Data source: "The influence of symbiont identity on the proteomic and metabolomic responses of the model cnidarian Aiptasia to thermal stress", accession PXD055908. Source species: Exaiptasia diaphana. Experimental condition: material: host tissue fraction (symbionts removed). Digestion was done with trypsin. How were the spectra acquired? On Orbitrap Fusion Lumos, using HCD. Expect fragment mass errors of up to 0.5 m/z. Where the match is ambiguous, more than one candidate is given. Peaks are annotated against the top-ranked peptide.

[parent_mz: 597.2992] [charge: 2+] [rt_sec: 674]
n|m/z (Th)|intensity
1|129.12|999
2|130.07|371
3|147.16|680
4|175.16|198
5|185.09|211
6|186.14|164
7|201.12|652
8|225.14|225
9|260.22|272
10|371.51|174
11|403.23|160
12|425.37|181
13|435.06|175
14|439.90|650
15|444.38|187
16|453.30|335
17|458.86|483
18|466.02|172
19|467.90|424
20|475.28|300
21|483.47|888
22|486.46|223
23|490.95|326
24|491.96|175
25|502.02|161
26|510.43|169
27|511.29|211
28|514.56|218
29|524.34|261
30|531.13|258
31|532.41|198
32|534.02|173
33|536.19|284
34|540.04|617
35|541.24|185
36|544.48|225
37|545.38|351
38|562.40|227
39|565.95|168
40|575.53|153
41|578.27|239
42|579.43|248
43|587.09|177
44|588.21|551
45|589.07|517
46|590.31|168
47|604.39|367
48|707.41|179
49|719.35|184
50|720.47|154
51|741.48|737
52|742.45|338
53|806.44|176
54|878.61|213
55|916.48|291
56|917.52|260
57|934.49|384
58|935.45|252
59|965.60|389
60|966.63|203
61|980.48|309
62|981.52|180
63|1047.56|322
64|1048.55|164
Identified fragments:
mz,ion
129.12,y1-H2O+
147.16,y1+
201.12,a2+
260.22,y2+
371.51,y6++
425.37,a4+
439.90,y7++
453.30,b4+
467.90,b8++
475.28,y4+
483.47,y8++
524.34,b9++
540.04,y9++
588.21,prec-H2O++
604.39,y5+
719.35,b6+
741.48,y6+
742.45,y6+ isotope
806.44,b7+
878.61,y7+
916.48,b8-H2O+
934.49,b8+
935.45,b8+ isotope
965.60,y8+
966.63,y8+ isotope
1047.56,b9+
1048.55,b9+ isotope
Proposed sequence: DISHHESQIK (0.99)
Modifications: none
Formula: C50H80N16O18
Calculated mass: 1192.5836 Da
Error: +0.2 ppm